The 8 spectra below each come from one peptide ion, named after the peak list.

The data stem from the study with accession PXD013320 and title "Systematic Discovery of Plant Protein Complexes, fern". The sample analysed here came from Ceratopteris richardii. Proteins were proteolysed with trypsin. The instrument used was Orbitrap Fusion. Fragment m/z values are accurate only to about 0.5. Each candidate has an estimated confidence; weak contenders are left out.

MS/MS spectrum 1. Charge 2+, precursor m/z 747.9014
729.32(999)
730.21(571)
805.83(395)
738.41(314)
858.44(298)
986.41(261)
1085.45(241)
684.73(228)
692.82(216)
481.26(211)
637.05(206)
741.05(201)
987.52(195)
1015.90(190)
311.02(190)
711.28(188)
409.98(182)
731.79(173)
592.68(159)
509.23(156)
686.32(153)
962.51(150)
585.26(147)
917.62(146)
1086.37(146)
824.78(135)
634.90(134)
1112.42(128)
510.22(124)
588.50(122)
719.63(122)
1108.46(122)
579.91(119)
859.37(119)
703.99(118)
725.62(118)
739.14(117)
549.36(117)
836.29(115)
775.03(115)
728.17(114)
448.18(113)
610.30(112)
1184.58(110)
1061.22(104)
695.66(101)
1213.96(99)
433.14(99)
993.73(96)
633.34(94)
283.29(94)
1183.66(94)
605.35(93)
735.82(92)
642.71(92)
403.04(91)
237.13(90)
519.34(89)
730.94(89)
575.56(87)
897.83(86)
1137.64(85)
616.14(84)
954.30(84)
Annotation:
- y8, 858.44
- y9, 986.41
- y10, 1085.45
- y11, 1184.58
- b2, 311.02
- b3, 409.98
- b4, 509.23
- b5, 637.05
- b10, 1108.46
- a4, 481.26
- parent-H2O 2+, 738.41
- y8 M+1, 859.37
- y9 M+1, 987.52
- y10 M+1, 1086.37
Putative peptide: YFVVQGEEGVVIR
Conf.: fairly confident, 90%
Other candidates: n/a
Monoisotopic mass: 1493.7878 Da
Backbone bonds with an ion: 5 of 12
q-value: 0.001
Protein: Profilin (KP509_04G073200, A0A8T2UY31)
Residues: 73-85

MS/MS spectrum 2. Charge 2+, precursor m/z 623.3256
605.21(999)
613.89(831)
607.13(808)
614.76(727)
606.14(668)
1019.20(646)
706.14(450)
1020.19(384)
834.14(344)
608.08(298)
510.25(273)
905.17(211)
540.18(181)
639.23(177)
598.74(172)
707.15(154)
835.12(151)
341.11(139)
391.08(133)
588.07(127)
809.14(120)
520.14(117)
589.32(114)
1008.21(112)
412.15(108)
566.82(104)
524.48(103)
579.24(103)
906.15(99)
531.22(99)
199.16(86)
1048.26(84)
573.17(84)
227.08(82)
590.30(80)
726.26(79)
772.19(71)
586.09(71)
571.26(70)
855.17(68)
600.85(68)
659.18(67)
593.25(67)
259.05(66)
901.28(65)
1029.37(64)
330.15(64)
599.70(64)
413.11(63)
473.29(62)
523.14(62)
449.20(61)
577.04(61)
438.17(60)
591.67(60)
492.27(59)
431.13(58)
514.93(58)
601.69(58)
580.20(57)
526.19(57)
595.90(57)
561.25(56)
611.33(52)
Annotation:
- y3, 391.08
- y4, 520.14
- y5, 607.13
- y6, 706.14
- y7, 834.14
- y8, 905.17
- y9, 1019.20
- y9 2+, 510.25
- y10 2+, 566.82
- b2, 227.08
- b3, 341.11
- b4, 412.15
- b5, 540.18
- b6, 639.23
- b7, 726.26
- b5-NH3, 523.14
- a2, 199.16
- a6, 611.33
- parent-H2O 2+, 613.89
- y5 M+1, 608.08
- y6 M+1, 707.15
- y7 M+1, 835.12
- y8 M+1, 906.15
- y9 M+1, 1020.19
Putative peptide: LINAQVSESER
Conf.: confident, 99%
Other candidates: n/a
Monoisotopic mass: 1244.6361 Da
Backbone bonds with an ion: 8 of 10
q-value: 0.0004

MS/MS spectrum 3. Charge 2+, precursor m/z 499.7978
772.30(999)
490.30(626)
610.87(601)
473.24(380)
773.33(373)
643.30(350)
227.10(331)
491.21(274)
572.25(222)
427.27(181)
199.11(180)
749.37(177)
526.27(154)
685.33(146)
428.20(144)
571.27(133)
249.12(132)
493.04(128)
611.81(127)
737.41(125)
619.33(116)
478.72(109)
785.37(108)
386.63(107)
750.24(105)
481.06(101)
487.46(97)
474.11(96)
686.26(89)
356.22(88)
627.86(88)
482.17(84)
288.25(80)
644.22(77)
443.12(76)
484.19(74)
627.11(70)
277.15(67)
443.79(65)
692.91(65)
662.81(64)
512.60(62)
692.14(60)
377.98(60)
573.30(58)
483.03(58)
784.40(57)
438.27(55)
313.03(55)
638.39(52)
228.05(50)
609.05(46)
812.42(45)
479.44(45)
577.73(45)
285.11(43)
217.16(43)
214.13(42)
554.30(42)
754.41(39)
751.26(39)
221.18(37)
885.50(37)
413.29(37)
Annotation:
- y5, 473.24
- y6, 572.25
- y7, 643.30
- y8, 772.30
- y8 2+, 386.63
- y9, 885.50
- b2, 227.10
- b3, 356.22
- b4, 427.27
- b5, 526.27
- y6-H2O, 554.30
- y8-H2O, 754.41
- a2, 199.11
- parent-H2O 2+, 490.30
- y5 M+1, 474.11
- y6 M+1, 573.30
- y7 M+1, 644.22
- y8 M+1, 773.33
Putative peptide: LLEAVPAGTK
Conf.: confident, 99%
Other candidates: n/a
Monoisotopic mass: 997.5808 Da
Backbone bonds with an ion: 5 of 9
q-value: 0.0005
Protein: Magnesium protoporphyrin IX methyltransferase (KP509_34G008000, A0A8T2QJP0)
Residues: 341-350

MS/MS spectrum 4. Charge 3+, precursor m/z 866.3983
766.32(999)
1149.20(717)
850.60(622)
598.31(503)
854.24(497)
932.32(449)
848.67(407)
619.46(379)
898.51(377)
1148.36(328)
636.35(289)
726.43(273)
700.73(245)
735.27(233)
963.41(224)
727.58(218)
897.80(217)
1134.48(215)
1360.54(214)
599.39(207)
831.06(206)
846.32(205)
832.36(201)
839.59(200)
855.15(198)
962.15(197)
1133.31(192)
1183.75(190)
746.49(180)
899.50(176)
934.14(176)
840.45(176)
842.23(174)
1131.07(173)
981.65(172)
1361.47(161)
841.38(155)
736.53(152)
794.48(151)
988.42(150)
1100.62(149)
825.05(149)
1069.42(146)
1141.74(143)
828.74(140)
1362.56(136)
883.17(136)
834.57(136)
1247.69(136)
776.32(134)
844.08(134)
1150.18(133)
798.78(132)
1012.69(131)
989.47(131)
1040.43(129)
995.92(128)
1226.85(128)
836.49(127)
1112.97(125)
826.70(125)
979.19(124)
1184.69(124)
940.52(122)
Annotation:
- y5, 636.35
- y6, 735.27
- y7, 898.51
- y10 2+, 619.46
- y13 2+, 798.78
- b8, 854.24
- b12, 1360.54
- b15 2+, 850.60
- b16 2+, 932.32
- b17 2+, 981.65
- b8 M+1, 855.15
- y7 M+1, 899.50
- b12 M+1, 1361.47
Putative peptide: APMIDNPDFEDDPEIYVFDNLK
Conf.: fairly confident, 90%
Other candidates: n/a
Monoisotopic mass: 2596.1679 Da
Backbone bonds with an ion: 6 of 21
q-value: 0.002
Protein: Calreticulin (KP509_13G021500, A0A8T2TC30)
Residues: 298-319

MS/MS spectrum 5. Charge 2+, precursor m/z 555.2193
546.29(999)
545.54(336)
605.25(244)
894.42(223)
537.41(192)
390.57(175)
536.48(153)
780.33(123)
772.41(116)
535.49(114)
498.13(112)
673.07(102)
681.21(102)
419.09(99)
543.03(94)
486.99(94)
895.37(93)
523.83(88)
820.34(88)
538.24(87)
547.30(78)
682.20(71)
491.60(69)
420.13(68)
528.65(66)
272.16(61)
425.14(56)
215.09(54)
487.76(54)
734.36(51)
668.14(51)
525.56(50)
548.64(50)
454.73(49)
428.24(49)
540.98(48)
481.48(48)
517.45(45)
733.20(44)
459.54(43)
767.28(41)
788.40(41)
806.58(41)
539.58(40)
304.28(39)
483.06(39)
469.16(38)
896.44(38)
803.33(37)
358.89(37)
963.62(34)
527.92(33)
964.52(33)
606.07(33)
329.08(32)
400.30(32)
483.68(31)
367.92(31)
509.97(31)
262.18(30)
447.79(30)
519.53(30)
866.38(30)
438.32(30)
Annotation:
- y2, 304.28
- y3, 419.09
- y4, 605.25
- y5, 733.20
- y6, 820.34
- y6-NH3, 803.33
- b2-H2O, 272.16
- b6-H2O, 788.40
- a2, 262.18
- parent-H2O 2+, 546.29
- y4 M+1, 606.07
Putative peptide: EC[Carbamidomethyl]SQWDER
Conf.: confident, 99%
Other candidates: n/a
Monoisotopic mass: 1108.4244 Da
Backbone bonds with an ion: 5 of 7
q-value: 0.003
Protein: SMP-30/Gluconolactonase/LRE-like region domain-containing protein (KP509_22G062100, A0A8T2S8X6)
Residues: 54-61

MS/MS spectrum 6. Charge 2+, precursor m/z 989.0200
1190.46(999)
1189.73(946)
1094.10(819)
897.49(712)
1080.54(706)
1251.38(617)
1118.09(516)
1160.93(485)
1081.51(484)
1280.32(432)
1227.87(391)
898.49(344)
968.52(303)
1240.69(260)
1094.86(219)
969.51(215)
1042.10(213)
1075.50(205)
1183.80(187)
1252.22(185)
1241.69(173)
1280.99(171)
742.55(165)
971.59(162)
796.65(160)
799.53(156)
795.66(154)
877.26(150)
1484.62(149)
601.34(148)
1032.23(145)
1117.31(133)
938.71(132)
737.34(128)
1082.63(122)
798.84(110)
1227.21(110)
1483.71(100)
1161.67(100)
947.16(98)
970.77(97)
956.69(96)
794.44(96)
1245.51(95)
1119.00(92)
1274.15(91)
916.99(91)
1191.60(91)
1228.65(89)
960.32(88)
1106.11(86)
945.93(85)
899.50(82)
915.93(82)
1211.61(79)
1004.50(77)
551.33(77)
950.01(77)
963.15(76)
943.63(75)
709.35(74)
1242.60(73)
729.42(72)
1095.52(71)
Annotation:
- y5, 601.34
- y6, 729.42
- y8, 897.49
- y9, 968.52
- y12, 1240.69
- y14, 1483.71
- y14 2+, 742.55
- y15 2+, 798.84
- y17 2+, 877.26
- b6, 551.33
- b7, 737.34
- b8, 794.44
- b11, 1080.54
- a7, 709.35
- y8 M+1, 898.49
- y9 M+1, 969.51
- b11 M+1, 1081.51
- y12 M+1, 1241.69
Putative peptide: [Gln->pyro-Glu]-QIGVIGWGSQAPAQAQNLR
Conf.: confident, 99%
Other candidates: n/a
Monoisotopic mass: 1976.0228 Da
Backbone bonds with an ion: 10 of 18
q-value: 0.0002

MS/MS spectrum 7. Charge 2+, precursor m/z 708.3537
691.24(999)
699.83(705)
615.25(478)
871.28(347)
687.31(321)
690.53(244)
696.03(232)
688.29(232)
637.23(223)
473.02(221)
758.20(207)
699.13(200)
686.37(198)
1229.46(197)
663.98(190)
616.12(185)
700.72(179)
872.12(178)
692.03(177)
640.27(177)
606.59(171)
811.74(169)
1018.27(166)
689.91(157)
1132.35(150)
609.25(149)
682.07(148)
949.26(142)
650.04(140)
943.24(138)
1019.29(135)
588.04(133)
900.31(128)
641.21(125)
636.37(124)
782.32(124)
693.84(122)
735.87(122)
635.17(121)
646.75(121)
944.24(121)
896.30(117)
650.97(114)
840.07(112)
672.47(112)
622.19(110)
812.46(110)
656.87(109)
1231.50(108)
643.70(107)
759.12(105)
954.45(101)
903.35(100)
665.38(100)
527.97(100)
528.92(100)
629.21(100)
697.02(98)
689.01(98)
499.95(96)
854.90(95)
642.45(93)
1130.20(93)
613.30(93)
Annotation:
- y3, 473.02
- y4, 588.04
- y5, 687.31
- y6, 758.20
- y7, 871.28
- y8, 1018.27
- y9, 1132.35
- y10, 1229.46
- y10 2+, 615.25
- b8, 943.24
- b4-NH3, 527.97
- parent-H2O 2+, 699.13
- y6 M+1, 759.12
- y7 M+1, 872.12
- y8 M+1, 1019.29
Putative peptide: WPNFLAVDYYK
Conf.: confident, 99%
Other candidates: n/a
Monoisotopic mass: 1414.6921 Da
Backbone bonds with an ion: 8 of 10
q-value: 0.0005
Protein: Uncharacterized protein (KP509_17G083500, A0A8T2SY20)
Residues: 317-327

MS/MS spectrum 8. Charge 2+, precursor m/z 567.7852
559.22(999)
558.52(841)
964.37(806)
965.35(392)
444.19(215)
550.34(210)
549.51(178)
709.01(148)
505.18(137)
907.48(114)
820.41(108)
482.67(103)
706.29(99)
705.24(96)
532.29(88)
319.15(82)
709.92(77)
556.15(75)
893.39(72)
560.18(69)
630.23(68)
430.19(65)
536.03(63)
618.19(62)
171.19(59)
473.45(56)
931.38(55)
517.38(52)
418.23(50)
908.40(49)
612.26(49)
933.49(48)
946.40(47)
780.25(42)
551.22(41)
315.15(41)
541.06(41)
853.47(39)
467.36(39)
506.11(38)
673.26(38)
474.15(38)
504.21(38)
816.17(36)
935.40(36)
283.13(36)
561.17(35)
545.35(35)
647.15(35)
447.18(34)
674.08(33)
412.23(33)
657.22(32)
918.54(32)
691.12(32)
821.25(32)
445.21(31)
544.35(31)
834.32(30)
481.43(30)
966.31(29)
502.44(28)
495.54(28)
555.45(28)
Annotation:
- y3, 319.15
- y4, 418.23
- y5, 505.18
- y7, 705.24
- y8, 820.41
- y9, 907.48
- y10, 964.37
- y10 2+, 482.67
- y11 2+, 532.29
- b2, 171.19
- b4, 315.15
- b5, 430.19
- b7, 630.23
- b10, 931.38
- y10-H2O, 946.40
- b5-H2O, 412.23
- b7-H2O, 612.26
- parent-H2O 2+, 559.22
- y5 M+1, 506.11
- y8 M+1, 821.25
- y9 M+1, 908.40
- y10 M+1, 965.35
Putative peptide: AVGSDSISVDGK
Conf.: confident, 99%
Other candidates: n/a
Monoisotopic mass: 1133.5564 Da
Backbone bonds with an ion: 9 of 11
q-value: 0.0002
Protein: Glyceraldehyde-3-phosphate dehydrogenase (KP509_21G047500, A0A8T2SCQ6)
Residues: 137-148